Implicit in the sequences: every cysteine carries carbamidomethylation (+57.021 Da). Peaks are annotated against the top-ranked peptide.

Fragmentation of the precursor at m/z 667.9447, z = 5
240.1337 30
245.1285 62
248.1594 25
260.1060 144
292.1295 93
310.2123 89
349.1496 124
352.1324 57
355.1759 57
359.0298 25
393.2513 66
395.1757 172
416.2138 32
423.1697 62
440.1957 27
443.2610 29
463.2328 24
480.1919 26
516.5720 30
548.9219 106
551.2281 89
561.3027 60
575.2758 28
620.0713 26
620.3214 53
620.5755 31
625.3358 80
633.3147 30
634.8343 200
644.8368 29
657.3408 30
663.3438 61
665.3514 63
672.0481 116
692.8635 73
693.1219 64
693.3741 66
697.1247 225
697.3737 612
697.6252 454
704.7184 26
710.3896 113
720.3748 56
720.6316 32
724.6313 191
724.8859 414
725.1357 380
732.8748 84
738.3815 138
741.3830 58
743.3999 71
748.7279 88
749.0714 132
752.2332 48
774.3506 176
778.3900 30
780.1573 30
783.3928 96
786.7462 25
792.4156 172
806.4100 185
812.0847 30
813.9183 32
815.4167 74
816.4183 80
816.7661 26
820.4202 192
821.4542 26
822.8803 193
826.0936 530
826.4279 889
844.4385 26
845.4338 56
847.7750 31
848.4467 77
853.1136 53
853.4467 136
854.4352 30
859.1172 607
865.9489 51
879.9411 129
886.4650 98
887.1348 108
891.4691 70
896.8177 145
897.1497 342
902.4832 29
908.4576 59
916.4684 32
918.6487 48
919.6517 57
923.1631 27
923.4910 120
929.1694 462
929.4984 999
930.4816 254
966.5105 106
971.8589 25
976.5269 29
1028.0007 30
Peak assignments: 672.0481 [y16+++], 710.3896 [y17+++ +D], 748.7279 [y18+++ +D], 792.4156 [y19+++ +M], 826.0936 [y20+++ +T], 859.1172 [y21+++ +V], 896.8177 [y22+++ +L], 929.1694 [y23+++ +P], 971.8589 [y24+++ +Q], 260.1060 [b3 +AMG], 423.1697 [b4 +Y], 551.2281 [b5 +Q], 395.1757 [a4], 310.2123 [PLV internal], 349.1496 [GYQ internal], 352.1324 [MGY internal], 416.2138 [TVQS internal], 480.1919 [MGYQ internal], 826.4279 [y20+++ isotope], 897.1497 [y22+++ isotope], 929.4984 [y23+++ isotope]
Likeliest peptide: AMGYQPLVTMDDAMERTVQSFRHLRRVK (fairly confident)
Formula: C143H235N45O41S3
Error: +0.7 ppm
Protein: Sterol-4-alpha-carboxylate 3-dehydrogenase, decarboxylating (NSDHL, Q15738)
Taxon: Homo sapiens
Precursor neutral mass: 3334.687 Da
Order not fixed by the main ion series: A1-G3, A13-K28

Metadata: Organism: Homo sapiens. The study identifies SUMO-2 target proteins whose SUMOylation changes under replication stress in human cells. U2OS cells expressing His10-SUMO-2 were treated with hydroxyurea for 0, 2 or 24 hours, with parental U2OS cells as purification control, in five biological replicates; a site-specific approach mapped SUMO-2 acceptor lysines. Recorded for this sample: strain: U2OS; treatment: untreated; time: 0 h; extract: His10-SUMO-2 conjugate purification (denaturing). Peptides were produced with trypsin as the protease. Fragmentation was carried out by HCD.